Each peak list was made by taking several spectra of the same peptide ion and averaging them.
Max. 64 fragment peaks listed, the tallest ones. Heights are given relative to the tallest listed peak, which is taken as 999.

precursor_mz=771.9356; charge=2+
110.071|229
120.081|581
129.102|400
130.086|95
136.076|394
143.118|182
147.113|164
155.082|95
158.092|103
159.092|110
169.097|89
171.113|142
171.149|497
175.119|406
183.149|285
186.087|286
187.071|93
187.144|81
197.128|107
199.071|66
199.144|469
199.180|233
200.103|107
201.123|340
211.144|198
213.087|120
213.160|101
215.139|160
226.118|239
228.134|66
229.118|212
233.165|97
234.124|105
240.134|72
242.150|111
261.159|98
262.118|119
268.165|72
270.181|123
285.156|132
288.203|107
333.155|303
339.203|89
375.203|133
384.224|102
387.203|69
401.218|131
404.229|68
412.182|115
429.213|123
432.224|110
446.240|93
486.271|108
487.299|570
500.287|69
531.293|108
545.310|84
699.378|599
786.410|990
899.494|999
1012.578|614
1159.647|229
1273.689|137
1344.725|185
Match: VVANFLLSPDAQLR (99%)
Mods: none
Elemental formula: C70H115N19O20
Theoretical neutral mass: 1541.8566 Da
Matched intensity: 69%
Backbone bonds with an ion: 10 of 13
Protein: Protein YnjB (ynjB, P76223)
Residues: 315-328
Species: Escherichia coli
Peak identities: y8 = 899.494, y7 = 786.410, y9 = 1012.578, y6 = 699.378, imm. F = 120.081, y4 = 487.299, a2 = 171.149, b2 = 199.144, y1 = 175.119, LS internal = 201.123, ANF internal = 333.155, AN internal = 186.087, y10 = 1159.647, y12 = 1344.725, VA-CO internal = 143.118, VA internal = 171.113, y11 = 1273.689, NFL internal = 375.203, VAN internal = 285.156, b3 = 270.181, PD internal = 213.087, NF internal = 262.118, PDAQ internal = 412.182, QL internal = 242.150, VANF internal = 432.224, b5 = 531.293, y2 = 288.203, AQ internal = 200.103, NF-CO internal = 234.124, y1-NH3 = 158.092, b4 = 384.224, FL internal = 261.159, FL-CO internal = 233.165, DA internal = 187.071, ANFL internal = 446.240

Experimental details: The origin of the sample is Escherichia coli. Fragmented using HCD.